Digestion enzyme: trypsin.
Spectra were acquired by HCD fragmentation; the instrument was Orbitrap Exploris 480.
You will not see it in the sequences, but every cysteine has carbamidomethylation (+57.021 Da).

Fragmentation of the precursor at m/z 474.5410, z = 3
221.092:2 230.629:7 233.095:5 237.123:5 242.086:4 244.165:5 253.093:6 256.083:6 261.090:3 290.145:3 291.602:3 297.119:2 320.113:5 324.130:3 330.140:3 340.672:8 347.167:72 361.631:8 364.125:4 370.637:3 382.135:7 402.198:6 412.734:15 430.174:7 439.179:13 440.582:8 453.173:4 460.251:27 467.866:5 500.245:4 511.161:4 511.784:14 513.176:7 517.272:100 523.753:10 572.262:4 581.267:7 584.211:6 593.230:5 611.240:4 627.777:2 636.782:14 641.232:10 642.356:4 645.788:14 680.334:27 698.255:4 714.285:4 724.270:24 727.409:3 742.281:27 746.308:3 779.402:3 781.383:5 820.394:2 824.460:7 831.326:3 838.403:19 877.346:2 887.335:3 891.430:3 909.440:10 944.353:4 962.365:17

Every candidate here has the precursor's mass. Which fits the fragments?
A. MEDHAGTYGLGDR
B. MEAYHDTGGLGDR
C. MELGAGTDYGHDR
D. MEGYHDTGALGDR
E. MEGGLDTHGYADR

The answer is A, MEDHAGTYGLGDR.

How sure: 0.99
Fragment annotation: int YG = 221.092, y4^2 = 230.629, a2 = 233.095, int DH = 253.093, b2 = 261.090, y2 = 290.145, int DHA = 324.130, y3-NH3 = 330.140, y6^2 = 340.672, y3 = 347.167, int EDH-H2O = 364.125, int EDH = 382.135, b8^2 = 453.173, y4 = 460.251, y5-NH3 = 500.245, b4 = 513.176, y5 = 517.272, y10^2 = 523.753, y11-H2O^2 = 572.262, y11^2 = 581.267, b5 = 584.211, y12-H2O^2 = 636.782, b6 = 641.232, y12^2 = 645.788, y6 = 680.334, a7 = 714.285, b7-H2O = 724.270, b7 = 742.281, y7 = 781.383, y8-H2O = 820.394, y8 = 838.403, b8-H2O = 887.335, y9-H2O = 891.430, y9 = 909.440, b9-H2O = 944.353, b9 = 962.365